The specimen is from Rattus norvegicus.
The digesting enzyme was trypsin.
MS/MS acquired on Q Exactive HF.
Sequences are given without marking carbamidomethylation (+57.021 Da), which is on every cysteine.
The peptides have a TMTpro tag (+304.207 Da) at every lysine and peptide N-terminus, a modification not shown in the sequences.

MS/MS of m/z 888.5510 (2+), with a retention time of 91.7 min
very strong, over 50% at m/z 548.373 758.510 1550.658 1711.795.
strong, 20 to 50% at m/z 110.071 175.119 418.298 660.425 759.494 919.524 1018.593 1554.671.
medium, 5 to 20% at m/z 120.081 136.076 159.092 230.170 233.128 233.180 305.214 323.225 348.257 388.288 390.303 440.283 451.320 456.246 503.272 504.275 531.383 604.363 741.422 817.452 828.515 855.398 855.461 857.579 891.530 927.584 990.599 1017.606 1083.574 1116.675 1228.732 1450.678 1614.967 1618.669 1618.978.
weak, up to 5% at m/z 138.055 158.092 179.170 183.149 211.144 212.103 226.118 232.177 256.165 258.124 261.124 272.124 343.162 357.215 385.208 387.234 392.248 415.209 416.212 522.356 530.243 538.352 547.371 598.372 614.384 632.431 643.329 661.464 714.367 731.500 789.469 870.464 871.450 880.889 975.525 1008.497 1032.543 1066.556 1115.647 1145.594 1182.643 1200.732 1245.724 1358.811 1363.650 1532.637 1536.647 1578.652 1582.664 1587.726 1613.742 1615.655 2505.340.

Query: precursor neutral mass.
1775.087 Da [(m/z − 1.00728) × 2].

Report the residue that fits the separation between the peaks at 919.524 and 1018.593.
The peaks are 99.069 apart, matching valine (V) with residue mass 99.068.

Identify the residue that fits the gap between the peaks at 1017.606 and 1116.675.
The distance between the peaks is 99.069, which fits the residue mass of valine (V), 99.068.

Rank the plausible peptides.
LLEVCVPLPK (prob. 99%)

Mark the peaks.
[(183.149, "int. PL-CO"), (211.144, "int. PL"), (305.214, "tag ion"), (390.303, "a1"), (418.298, "b1"), (451.320, "y1"), (531.383, "b2"), (548.373, "y2"), (632.431, "a3"), (660.425, "b3"), (731.500, "a4"), (758.510, "y4"), (759.494, "b4"), (857.579, "y5"), (891.530, "a5"), (919.524, "b5"), (990.599, "a6"), (1017.606, "y6"), (1018.593, "b6"), (1115.647, "b7"), (1116.675, "y7"), (1200.732, "a8"), (1228.732, "b8"), (1245.724, "y8"), (1358.811, "y9")]

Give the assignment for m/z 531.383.
Peak m/z 531.383 -> b2: the first 2 residues (LL), charge 1+.

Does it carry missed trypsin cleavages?
None were missed.

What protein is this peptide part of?
1-phosphatidylinositol 3-phosphate 5-kinase (Pikfyve, A0A8I5YBG1), residues 1418 to 1427.

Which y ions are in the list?
y1, y2, y4, y5, y6, y7, y8 and y9.